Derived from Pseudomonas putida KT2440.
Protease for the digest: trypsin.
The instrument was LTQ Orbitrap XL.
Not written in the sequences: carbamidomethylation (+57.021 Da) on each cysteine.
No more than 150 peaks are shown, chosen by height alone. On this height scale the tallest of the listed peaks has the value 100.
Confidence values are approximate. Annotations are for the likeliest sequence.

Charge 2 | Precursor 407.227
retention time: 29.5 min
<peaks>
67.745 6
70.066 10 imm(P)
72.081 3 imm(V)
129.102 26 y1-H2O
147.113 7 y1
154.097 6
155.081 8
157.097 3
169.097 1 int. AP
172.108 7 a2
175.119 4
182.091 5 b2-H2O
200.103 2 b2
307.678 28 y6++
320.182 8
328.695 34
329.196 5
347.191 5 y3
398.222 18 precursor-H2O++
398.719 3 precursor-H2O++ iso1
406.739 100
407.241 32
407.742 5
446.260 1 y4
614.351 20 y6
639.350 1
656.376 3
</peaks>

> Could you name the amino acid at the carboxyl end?
Lysine, written K.

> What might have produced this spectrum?
QAPAVAEK [probable, 95%]

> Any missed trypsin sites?
There are none.